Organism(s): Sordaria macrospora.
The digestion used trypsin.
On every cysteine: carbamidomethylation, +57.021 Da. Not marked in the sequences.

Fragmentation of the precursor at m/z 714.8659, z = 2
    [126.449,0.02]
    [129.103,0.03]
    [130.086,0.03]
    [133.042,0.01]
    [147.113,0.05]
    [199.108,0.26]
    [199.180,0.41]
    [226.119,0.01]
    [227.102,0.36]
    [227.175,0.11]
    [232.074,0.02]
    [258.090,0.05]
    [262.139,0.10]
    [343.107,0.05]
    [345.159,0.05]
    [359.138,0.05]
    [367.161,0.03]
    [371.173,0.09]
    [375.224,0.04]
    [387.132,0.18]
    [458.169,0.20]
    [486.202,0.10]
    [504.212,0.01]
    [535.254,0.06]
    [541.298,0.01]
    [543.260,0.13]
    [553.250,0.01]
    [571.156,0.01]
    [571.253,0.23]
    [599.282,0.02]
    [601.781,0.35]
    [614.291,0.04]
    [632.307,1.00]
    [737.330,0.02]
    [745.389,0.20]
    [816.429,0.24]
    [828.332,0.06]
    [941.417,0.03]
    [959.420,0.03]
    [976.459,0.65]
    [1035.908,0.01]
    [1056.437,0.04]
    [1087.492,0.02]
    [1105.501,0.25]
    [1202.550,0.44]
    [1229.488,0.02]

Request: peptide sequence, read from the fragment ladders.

With m/z 714.8659 and charge 2+, the precursor has a neutral mass of 1427.717 Da.

y ions: C-terminus first, starting mass water plus a proton (19.018):
y1 147.113: +128.095 = K
y2 262.139: +115.026 = D
y3 375.224: +113.085 = L/I
y4 535.254: +160.030 = C(+57.02)
y5 632.307: +97.053 = P
y6 745.389: +113.082 = L/I
y7 816.429: +71.040 = A
y8 976.459: +160.030 = C(+57.02)
y9 1105.501: +129.042 = E
y10 1202.550: +97.049 = P
Delta mass, final y ion to intact peptide (MH+): 226.17 = perhaps L/I + L/I

Putting the steps together: [226.17 Da]PECALPCLDK. This is not a full sequence. Leu and Ile weigh the same, so both are written L.

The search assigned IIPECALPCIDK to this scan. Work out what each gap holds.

226.17 Da is II, whose residues add up to 226.168.
Its calculated mass is 1427.715 Da, and the precursor gives 1427.717.

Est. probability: 0.99
Marked peaks:
m/z 129.103: y1-H2O
m/z 130.086: y1-NH3
m/z 133.042: imm. C(cam)
m/z 147.113: y1
m/z 199.108: int PE-CO
m/z 199.180: a2
m/z 227.102: int PE
m/z 227.175: b2
m/z 232.074: int CA
m/z 258.090: int PC
m/z 262.139: y2
m/z 345.159: int CAL
m/z 371.173: int LPC
m/z 375.224: y3
m/z 387.132: int PEC
m/z 458.169: int PECA
m/z 486.202: int PCID
m/z 535.254: y4
m/z 553.250: y9^2
m/z 571.253: int PECAL
m/z 601.781: y10^2
m/z 614.291: y5-H2O
m/z 632.307: y5
m/z 745.389: y6
m/z 816.429: y7
m/z 976.459: y8
m/z 1087.492: y9-H2O
m/z 1105.501: y9
m/z 1202.550: y10